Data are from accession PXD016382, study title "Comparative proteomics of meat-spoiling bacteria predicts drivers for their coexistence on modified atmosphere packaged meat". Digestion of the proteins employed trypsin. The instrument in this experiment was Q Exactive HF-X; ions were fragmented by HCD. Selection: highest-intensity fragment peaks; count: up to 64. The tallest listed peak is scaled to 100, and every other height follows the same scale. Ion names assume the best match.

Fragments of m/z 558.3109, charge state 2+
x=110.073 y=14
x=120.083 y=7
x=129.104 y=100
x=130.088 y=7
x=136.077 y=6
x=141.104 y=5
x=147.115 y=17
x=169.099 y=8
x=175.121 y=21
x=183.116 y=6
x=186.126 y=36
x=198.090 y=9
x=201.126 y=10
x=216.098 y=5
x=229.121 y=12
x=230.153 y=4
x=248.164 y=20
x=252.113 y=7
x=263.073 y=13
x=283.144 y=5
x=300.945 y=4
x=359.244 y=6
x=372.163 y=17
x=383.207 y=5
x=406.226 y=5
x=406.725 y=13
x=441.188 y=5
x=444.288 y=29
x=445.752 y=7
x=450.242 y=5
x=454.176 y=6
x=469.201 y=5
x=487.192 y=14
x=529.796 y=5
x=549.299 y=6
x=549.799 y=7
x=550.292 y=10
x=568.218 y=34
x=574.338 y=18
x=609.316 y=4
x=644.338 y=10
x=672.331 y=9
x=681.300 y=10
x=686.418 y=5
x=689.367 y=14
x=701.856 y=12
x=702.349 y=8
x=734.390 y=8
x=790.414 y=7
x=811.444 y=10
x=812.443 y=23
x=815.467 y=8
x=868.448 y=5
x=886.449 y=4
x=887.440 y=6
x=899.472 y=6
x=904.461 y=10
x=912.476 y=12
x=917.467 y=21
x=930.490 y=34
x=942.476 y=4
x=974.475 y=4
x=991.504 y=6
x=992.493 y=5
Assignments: 129.104 y1-H2O, 130.088 y1-NH3, 147.115 y1, 169.099 b2-NH3, 186.126 b2, 230.153 y2-H2O, 248.164 y2, 283.144 b3-H2O, 444.288 y4, 529.796 y9^2, 549.299 p-H2O^2, 549.799 p-NH3^2, 644.338 a6, 672.331 b6, 686.418 y6, 815.467 y7, 868.448 b8, 912.476 y8-H2O, 930.490 y8
Ranking:
1. GKS[Formyl]EELPVTK (probable)
Modified residues: formylation on S3
Monoisotopic mass: 1114.5870 Da
Intensity explained: 43%
Cleavages seen: 7 of 9
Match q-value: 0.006
Protein: 30S ribosomal protein S20 (KII88_08495, A0AB35G1C5)
Protein positions: 38-47
Taxon: Leuconostoc gelidum
Neutral mass: 1114.607 Da
Order not shown by the fragments: E5-L6, P7-V8